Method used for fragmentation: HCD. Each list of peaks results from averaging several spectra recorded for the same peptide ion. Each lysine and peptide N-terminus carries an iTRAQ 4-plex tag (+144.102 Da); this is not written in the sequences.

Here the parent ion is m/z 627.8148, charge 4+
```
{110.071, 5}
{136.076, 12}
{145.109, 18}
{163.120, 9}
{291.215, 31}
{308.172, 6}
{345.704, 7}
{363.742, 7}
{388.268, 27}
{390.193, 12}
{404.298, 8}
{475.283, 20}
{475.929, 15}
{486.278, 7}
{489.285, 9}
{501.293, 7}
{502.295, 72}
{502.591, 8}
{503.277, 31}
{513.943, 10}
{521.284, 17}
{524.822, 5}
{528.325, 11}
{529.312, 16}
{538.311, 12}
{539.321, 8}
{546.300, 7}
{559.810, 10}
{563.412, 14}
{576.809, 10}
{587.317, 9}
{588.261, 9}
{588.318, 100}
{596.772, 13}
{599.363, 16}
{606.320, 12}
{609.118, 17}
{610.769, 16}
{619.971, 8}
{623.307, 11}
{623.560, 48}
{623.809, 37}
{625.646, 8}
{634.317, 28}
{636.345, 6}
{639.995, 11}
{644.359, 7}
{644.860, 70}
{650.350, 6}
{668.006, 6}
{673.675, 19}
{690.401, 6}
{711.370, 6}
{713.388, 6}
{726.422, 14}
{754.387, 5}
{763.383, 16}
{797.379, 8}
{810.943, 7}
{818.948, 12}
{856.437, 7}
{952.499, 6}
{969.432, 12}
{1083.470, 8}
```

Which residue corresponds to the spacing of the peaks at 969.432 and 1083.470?
The peaks are 114.038 apart, matching asparagine (N) with residue mass 114.043.

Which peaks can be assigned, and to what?
110.071 (immonium H) | 136.076 (immonium Y) | 145.109 (cleaved tag) | 291.215 (y(1)+) | 308.172 (internal HLG) | 363.742 (y(3)++) | 390.193 (b(2)+) | 475.283 (a(3)+) | 475.929 (y(9)+++) | 502.295 (y(5)++) | 503.277 (b(3)+) | 513.943 (y(10)+++) | 559.810 (y(6)++) | 563.412 (y(2)+) | 588.318 (y(7)++) | 606.320 (a(4)+) | 610.769 (b(9)++) | 623.307 (precursor-H2O++++) | 623.560 (precursor-NH3++++) | 623.809 (precursor-NH3++++ M+1) | 625.646 (y(13)+++) | 634.317 (b(4)+) | 636.345 (y(8)-NH3++) | 644.860 (y(8)++) | 713.388 (y(9)++) | 797.379 (b(5)+) | 856.437 (y(12)++) | 969.432 (b(7)+) | 1083.470 (b(8)+)

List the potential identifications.
MNLMYGDNHLGDYNYKK (prob. 0.99)

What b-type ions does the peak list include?
b2, b3, b4, b5, b7, b8 and b9.

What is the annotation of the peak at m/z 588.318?
The ion at m/z 588.318 is y(7)++, corresponding to the last 7 residues (GDYNYKK), charge 2+.

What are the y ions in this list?
y1, y2, y3, y5, y6, y7, y8, y9, y10, y12 and y13.